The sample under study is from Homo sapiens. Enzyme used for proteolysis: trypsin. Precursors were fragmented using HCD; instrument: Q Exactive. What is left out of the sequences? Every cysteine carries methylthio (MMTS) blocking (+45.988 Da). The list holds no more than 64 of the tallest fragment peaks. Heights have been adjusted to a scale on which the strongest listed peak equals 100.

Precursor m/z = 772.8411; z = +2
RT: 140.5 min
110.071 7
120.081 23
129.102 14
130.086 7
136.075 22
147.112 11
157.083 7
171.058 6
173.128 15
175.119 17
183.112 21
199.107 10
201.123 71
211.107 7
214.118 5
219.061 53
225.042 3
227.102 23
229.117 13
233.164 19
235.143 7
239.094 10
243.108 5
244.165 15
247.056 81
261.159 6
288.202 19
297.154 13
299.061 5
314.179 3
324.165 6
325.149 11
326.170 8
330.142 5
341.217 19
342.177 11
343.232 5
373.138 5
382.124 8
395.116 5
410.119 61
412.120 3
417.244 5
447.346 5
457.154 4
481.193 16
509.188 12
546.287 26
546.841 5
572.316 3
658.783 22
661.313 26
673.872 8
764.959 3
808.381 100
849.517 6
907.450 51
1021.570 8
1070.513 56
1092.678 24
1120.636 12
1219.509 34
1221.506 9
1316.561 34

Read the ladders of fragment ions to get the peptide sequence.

The precursor ion at m/z 772.8411 carries charge 2+, so its neutral mass is 1543.668 Da.

From the C-terminus, the y series, with water plus one proton (19.018) as its origin:
y1 175.119: +156.101 = R
y2 288.202: +113.083 = L/I
y3 417.244: +129.042 = E
y4 546.287: +129.043 = E
y5 661.313: +115.026 = D
y6 808.381: +147.068 = F
y7 907.450: +99.069 = V
y8 1070.513: +163.063 = Y
y9 1219.509: +148.996 = C(+45.99)
y10 1316.561: +97.052 = P
What remains between the final y ion and the whole peptide (MH+)? 228.11 = perhaps D + L/I, or E + V (order unknown)

Take a proton (1.007) as the start and read the b series from the N-terminus:
b2 229.117: +228.110 = perhaps D + L/I, or E + V, or M + P (order unknown)
b3 326.170: +97.053 = P

Combined: [228.110]PCYVFDEELR. These steps give only the mass of each gap. L is written for L/I.

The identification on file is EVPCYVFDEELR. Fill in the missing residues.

228.110: EV, 228.111 by calculation
The peptide's calculated mass is 1543.669 Da.

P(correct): 0.99
Interpreted peaks: 175.119 y1+, 288.202 y2+, 417.244 y3+, 546.287 y4+, 661.313 y5+, 808.381 y6+, 907.450 y7+, 1070.513 y8+, 1219.509 y9+, 1316.561 y10+, 658.783 y10++, 229.117 b2+, 326.170 b3+, 211.107 b2-H2O+, 457.154 b4-H2O+, 201.123 a2+, 219.061 internal PC-CO, 247.056 internal PC, 410.119 internal PCY, 509.188 internal VPCY, 120.081 imm F, 136.075 imm Y